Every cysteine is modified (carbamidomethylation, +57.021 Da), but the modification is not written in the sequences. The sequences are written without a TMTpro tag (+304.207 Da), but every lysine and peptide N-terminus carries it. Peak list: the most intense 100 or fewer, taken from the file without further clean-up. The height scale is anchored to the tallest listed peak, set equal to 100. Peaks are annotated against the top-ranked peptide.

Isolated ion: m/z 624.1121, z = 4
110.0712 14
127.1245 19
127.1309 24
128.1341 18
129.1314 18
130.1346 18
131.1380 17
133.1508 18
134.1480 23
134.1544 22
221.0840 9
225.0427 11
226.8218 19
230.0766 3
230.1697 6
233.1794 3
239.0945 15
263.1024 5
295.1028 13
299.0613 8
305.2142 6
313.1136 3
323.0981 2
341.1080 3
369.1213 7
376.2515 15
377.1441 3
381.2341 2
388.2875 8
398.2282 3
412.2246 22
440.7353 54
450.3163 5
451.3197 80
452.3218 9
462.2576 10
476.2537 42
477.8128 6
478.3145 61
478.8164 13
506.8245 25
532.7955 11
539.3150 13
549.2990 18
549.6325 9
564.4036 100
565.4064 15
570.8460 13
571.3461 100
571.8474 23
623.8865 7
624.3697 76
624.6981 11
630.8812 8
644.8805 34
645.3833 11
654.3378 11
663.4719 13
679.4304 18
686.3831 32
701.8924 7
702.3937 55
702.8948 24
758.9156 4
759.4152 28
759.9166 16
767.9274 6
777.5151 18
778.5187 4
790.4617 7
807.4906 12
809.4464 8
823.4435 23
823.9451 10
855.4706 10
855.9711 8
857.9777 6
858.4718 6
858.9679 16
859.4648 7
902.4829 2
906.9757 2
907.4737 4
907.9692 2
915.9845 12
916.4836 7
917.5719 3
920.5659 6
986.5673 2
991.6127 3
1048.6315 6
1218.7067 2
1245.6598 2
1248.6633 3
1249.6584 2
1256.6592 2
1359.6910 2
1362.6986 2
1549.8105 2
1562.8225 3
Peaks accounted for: y1 +K 451.3197; y2 +L 564.4036; y3 +V 663.4719; y4 +N 777.5151; b1 +A 376.2515; b3(2+) +FK 478.3145; b4(2+) +G 506.8245; b5(2+) +E 571.3461; b6(2+) +F 644.8805; b7(2+) +D 702.3937; b8(2+) +N 759.4152; b9(2+) +Q 823.4435; b10(2+) +A 858.9679; b11(2+) +N 915.9845; b11-H2O(2+) 906.9757; b11-NH3(2+) 907.4737; DN internal 230.0766; FD internal 263.1024; FDN internal 377.1441; cleaved tag 305.2142; reporter ion 127.1245; reporter ion 127.1309; reporter ion 128.1341; reporter ion 129.1314; reporter ion 130.1346; reporter ion 131.1380; reporter ion 133.1508; reporter ion 134.1480; reporter ion 134.1544; y1 M+1 452.3218; b3(2+) M+1 478.8164; y2 M+1 565.4064; b5(2+) M+1 571.8474; b6(2+) M+1 645.3833; b7(2+) M+1 702.8948; b8(2+) M+1 759.9166; y4 M+1 778.5187; b9(2+) M+1 823.9451; b10(2+) M+1 859.4648; b11-NH3(2+) M+1 907.9692; b11(2+) M+1 916.4836
Rank 1: AFKGEFDNQANVLK [99%]
Chemical formula: C95[13C]21H184N22[15N]6O31
Calculated mass: 2492.4209 Da
Precursor mass error: -0.6 ppm
Cleavages seen: 12 of 13
Residues whose order the peaks leave open: F2-K3

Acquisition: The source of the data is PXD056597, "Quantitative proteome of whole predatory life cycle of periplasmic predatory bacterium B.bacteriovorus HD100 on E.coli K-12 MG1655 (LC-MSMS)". Biological source: Bdellovibrio bacteriovorus HD100. The sample: strain: HD100 and K-12 MG1655; material: cell pellet; genotype: wild type; medium: Ca/HEPES buffer. Cleaved with trypsin. Acquired on Orbitrap Fusion Lumos.